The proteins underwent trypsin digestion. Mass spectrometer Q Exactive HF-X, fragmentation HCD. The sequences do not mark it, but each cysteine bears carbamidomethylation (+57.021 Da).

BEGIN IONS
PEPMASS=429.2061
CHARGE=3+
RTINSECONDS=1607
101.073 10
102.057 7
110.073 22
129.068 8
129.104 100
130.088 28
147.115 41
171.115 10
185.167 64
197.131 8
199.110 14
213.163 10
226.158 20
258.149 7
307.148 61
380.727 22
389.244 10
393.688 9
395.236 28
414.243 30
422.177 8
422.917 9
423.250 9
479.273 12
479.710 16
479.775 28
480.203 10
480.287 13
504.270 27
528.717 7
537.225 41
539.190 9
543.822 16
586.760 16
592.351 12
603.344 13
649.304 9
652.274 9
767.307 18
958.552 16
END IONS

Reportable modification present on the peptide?
No, none.

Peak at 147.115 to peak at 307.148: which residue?
The spacing of 160.033 matches cysteine (C) with carbamidomethylation, whose residue mass is 160.031.

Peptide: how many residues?
Residues: 11.

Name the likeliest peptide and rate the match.
LVDGDHNIDCK
Probability: 99%
Could also be: none found

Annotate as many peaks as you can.
110.073 [immonium H]; 129.104 [y_1-H2O]; 130.088 [y_1-NH3]; 147.115 [y_1]; 185.167 [a_2]; 213.163 [b_2]; 307.148 [y_2]; 393.688 [y_6^2]; 422.177 [y_3]; 479.710 [y_8^2]; 528.717 [y_9-NH3^2]; 537.225 [y_9^2]; 586.760 [y_10^2]; 649.304 [y_5]

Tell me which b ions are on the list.
b2.

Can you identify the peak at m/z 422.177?
Ion: y_3. m/z: 422.177. Corresponds to the last 3 residues (DCK), charge 1+.

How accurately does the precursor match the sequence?
The deviation from the calculated m/z of 429.1996 is +15.2 ppm.